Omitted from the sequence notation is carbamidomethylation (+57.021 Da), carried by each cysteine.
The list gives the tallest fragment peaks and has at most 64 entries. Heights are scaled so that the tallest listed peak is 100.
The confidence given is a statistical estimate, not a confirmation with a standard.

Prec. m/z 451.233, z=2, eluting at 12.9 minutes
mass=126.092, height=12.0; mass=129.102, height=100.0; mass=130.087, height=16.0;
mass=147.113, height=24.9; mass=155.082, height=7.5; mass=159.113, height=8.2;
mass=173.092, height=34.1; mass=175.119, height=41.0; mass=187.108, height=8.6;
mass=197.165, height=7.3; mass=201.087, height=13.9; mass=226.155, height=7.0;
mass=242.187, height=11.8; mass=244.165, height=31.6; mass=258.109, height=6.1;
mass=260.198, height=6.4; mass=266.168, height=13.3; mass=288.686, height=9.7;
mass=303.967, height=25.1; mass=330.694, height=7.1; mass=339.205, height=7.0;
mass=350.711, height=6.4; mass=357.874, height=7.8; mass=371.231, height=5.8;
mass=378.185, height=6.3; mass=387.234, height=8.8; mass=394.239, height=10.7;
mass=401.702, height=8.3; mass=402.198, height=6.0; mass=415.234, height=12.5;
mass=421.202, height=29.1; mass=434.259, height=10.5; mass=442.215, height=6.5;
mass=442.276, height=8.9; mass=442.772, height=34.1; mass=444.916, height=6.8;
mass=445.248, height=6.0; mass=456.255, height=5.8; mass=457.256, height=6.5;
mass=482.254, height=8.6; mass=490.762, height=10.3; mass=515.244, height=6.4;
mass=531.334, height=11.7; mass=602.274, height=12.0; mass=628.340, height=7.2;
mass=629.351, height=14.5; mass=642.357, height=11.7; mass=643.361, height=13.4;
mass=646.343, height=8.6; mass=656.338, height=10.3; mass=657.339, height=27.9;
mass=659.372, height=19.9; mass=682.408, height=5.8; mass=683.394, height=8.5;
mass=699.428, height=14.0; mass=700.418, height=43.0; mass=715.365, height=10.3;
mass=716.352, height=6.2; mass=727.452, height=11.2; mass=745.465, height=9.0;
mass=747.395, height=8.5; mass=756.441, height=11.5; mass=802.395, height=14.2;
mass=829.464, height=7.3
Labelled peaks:
  147.11 y1
  378.19 y3
  515.24 y4
  602.27 y5
  715.37 y6
  802.40 y7
  401.70 y7^2
  187.11 b2
  387.23 b4
  129.10 y1-H2O
  130.09 y1-NH3
  159.11 a2
Proposed peptide: VSLSHACK - highly likely
Modifications: only the fixed ones
Intensity explained: 25%
Bonds covered: 6 of 7
Source protein: tRNA (guanine(26)-N(2))-dimethyltransferase (TRMT1, Q9NXH9)
Neutral mass: 900.451 Da

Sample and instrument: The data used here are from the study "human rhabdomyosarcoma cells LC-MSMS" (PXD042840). The material is from Homo sapiens. Conditions of this sample: strain: RD cell line; EV-A71 strain H; material: cells; medium: DMEM with 2% FBS; treatment: EV-A71 infection + vehicle (PBS); dose: MOI 0.01; time: 24 h. Proteins were cut into peptides with trypsin. MS instrument: Q Exactive HF | fragmentation: HCD.